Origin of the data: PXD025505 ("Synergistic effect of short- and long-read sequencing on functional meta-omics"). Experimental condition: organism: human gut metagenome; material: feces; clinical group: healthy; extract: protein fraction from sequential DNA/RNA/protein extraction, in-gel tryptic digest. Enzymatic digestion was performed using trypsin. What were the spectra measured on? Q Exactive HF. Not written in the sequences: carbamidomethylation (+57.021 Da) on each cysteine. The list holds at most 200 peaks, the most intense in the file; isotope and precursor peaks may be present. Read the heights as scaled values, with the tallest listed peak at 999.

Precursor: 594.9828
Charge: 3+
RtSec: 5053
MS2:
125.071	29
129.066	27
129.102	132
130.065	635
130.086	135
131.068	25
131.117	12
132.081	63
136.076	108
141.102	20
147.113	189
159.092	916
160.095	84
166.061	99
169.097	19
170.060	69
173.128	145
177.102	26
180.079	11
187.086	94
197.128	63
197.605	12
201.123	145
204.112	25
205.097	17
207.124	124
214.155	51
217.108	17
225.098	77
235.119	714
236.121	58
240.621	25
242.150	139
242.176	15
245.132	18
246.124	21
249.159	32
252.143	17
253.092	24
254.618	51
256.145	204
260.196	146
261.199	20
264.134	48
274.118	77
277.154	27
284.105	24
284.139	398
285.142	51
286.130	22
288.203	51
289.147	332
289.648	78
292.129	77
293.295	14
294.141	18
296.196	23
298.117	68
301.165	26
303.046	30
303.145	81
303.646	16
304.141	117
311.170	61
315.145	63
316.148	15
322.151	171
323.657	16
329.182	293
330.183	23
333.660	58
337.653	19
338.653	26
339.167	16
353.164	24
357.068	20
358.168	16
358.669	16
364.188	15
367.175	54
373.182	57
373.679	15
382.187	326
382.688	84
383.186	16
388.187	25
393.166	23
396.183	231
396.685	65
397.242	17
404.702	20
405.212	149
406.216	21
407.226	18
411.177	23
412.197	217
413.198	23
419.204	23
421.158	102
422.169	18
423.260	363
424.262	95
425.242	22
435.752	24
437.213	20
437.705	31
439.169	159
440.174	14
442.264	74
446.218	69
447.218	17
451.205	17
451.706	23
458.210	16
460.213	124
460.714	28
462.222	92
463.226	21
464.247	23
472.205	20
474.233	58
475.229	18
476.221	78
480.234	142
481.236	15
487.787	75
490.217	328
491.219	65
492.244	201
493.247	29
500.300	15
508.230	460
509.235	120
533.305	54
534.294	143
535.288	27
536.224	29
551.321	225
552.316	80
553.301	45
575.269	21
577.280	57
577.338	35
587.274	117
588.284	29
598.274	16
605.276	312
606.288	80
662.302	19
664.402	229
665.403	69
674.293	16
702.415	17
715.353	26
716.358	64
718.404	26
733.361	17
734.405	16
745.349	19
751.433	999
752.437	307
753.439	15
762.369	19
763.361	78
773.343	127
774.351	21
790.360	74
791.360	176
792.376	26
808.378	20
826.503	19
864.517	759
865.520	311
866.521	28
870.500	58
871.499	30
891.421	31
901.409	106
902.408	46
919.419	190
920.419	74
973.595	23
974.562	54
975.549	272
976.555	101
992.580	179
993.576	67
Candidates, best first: {"PHSWPWQISLQYLK": 0.99}
Formula: C87H123N21O20
Calculated mass: 1781.9253 Da
Share of listed intensity explained: 73%
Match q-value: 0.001
Residues the ladder does not order: P1-H2
Matched peaks: {"147.113": "y1", "260.196": "y2", "423.260": "y3", "551.321": "y4", "664.402": "y5", "751.433": "y6", "864.517": "y7", "992.580": "y8", "235.119": "b2", "322.151": "b3", "508.230": "b4", "254.618": "b4 2+", "605.276": "b5", "303.145": "b5 2+", "791.360": "b6", "396.183": "b6 2+", "919.419": "b7", "460.213": "b7 2+", "762.369": "b12 2+", "129.102": "y1-H2O", "130.086": "y1-NH3", "533.305": "y4-H2O", "534.294": "y4-NH3", "734.405": "y6-NH3", "974.562": "y8-H2O", "975.549": "y8-NH3", "487.787": "y8-H2O 2+", "217.108": "b2-H2O", "304.141": "b3-H2O", "490.217": "b4-H2O", "587.274": "b5-H2O", "294.141": "b5-H2O 2+", "901.409": "b7-H2O", "451.205": "b7-H2O 2+", "207.124": "a2", "480.234": "a4", "763.361": "a6", "891.421": "a7", "173.128": "internal-IS-CO", "201.123": "internal-IS", "214.155": "internal-QI-CO", "225.098": "internal-HS", "242.150": "internal-QI", "246.124": "internal-SW-CO", "249.159": "internal-YL-CO", "256.145": "internal-WP-CO", "264.134": "internal-QY-CO", "274.118": "internal-SW", "277.154": "internal-YL", "284.139": "internal-WP", "292.129": "internal-QY", "311.170": "internal-QIS-H2O", "315.145": "internal-WQ", "329.182": "internal-QIS", "393.166": "internal-HSW-H2O", "405.212": "internal-LQY", "411.177": "internal-HSW", "412.197": "internal-PWQ", "442.264": "internal-QISL", "492.244": "internal-SLQY", "598.274": "internal-WPWQ", "136.076": "imm(Y)", "159.092": "imm(W)", "160.095": "imm(W) M+1", "236.121": "b2 M+1", "261.199": "y2 M+1", "285.142": "internal-WP M+1", "303.646": "b5 2+ M+1", "316.148": "internal-WQ M+1", "330.183": "internal-QIS M+1", "396.685": "b6 2+ M+1", "406.216": "internal-LQY M+1", "413.198": "internal-PWQ M+1", "424.262": "y3 M+1", "460.714": "b7 2+ M+1", "481.236": "a4 M+1", "491.219": "b4-H2O M+1", "493.247": "internal-SLQY M+1", "509.235": "b4 M+1", "665.403": "y5 M+1", "752.437": "y6 M+1", "753.439": "y6 M+2", "865.520": "y7 M+1", "866.521": "y7 M+2", "902.408": "b7-H2O M+1", "920.419": "b7 M+1", "976.555": "y8-NH3 M+1", "993.576": "y8 M+1"}